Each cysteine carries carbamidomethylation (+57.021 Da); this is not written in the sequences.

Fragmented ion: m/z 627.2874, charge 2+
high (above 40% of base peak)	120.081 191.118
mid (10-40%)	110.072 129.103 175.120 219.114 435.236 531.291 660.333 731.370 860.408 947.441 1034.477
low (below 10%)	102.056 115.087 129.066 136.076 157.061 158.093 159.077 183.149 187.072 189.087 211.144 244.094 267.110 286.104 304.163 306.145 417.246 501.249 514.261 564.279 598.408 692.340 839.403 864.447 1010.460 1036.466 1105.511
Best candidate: GGEGNFQEPYR
Estimated confidence: 90%
Chemical formula: C54H76N16O19
Monoisotopic mass: 1252.5473 Da
Protein match: alpha-glucosidase (gh31-2, Q1K7D3)
Observed mass: 1252.560 Da
Residues the ladder does not order: G1-E3, G4-N5, P9-Y10
Peaks accounted for: imm F at 120.081, y1 at 175.120, y3 at 435.236, imm E at 102.056, y5 at 692.340, y6 at 839.403, imm Y at 136.076, y8 at 1010.460, y1-NH3 at 158.093, y4 at 564.279, b3 at 244.094

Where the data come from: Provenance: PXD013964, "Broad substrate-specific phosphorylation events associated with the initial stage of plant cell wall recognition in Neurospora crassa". The sample was sourced from Neurospora crassa. Sample conditions: strain: FGSC 2489; genotype: wild type; medium: Vogel's salts, pre-grown on 2% sucrose; treatment: cellobiose; dose: 0.5%; time: 2 minute. Proteolytic enzyme: trypsin. Instrument of acquisition: Q Exactive.